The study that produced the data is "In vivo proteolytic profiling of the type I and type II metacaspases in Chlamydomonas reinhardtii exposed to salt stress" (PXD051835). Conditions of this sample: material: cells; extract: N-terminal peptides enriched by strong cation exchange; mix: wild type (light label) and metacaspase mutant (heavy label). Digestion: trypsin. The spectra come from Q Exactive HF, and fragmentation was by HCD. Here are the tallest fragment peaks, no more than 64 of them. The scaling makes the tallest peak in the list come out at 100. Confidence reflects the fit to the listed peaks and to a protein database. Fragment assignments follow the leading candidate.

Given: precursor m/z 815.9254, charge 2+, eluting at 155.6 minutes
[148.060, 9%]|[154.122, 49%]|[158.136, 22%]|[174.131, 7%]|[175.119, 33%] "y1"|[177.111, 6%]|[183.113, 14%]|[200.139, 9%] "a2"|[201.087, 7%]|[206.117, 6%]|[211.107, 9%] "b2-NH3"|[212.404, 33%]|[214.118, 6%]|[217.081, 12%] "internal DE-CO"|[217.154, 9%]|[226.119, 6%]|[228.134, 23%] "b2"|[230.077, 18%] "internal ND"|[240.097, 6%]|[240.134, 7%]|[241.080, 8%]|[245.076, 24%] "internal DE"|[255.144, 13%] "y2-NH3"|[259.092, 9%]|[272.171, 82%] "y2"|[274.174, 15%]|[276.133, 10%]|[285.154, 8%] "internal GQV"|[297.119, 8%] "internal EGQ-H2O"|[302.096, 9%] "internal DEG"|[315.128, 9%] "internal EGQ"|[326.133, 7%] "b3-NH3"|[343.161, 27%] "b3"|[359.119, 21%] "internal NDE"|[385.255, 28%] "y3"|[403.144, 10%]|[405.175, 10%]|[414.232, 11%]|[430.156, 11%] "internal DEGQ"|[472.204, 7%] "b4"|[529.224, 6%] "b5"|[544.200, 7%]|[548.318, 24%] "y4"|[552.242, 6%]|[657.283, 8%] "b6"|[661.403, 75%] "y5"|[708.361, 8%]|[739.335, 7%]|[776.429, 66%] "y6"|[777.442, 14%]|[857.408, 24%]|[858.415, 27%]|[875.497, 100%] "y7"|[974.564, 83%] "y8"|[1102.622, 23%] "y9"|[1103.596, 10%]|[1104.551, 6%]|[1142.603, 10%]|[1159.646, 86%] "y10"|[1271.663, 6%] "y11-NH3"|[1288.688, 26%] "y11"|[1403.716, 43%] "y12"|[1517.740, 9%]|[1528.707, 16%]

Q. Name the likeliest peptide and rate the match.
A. INDEGQVVDLYIPR
Match confidence: very high

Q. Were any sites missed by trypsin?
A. None.

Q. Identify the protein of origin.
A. 40S ribosomal protein S21 (CHLRE_03g203450v5, A8IXG3), residues 2 to 15.